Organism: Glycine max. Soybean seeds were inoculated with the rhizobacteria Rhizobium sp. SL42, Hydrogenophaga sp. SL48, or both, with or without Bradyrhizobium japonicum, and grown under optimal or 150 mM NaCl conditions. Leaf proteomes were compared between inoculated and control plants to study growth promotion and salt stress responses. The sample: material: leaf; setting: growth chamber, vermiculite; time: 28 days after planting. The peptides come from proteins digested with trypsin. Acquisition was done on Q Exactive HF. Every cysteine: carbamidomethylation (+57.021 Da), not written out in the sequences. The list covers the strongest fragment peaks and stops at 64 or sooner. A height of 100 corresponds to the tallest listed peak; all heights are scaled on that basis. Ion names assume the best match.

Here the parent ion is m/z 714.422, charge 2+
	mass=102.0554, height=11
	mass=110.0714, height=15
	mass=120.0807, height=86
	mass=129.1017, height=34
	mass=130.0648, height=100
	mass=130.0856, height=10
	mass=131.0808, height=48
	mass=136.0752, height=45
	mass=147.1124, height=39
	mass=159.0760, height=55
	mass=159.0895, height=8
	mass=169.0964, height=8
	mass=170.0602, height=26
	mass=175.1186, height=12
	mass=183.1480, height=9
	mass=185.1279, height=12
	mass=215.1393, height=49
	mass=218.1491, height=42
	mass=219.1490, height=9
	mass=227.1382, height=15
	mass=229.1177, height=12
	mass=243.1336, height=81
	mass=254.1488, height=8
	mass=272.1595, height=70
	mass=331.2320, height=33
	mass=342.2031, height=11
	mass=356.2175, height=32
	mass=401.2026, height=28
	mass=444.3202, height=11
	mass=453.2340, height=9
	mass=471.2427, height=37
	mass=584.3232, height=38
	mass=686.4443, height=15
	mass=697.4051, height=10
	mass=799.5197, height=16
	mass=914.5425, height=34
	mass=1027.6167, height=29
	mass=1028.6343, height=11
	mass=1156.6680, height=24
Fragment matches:
ion	m/z
y1 +K	147.1124
y2 +A	218.1491
y3 +I	331.2320
y4 +I	444.3202
y6 +LE	686.4443
y7 +L	799.5197
y8 +D	914.5425
y10 +EL	1156.6680
b2 +SA	159.0760
b3 +L	272.1595
b4 +E	401.2026
y1-H2O	129.1017
y1-NH3	130.0856
b3-H2O	254.1488
a2	131.0808
LDL internal	342.2031
LEL internal	356.2175
LELD internal	471.2427
E immonium	102.0554
Proposed peptide: SALELDLLEIIAK [0.99]
Modified residues: none; Formula: C65H114N14O21; Calculated mass: 1426.8283 Da; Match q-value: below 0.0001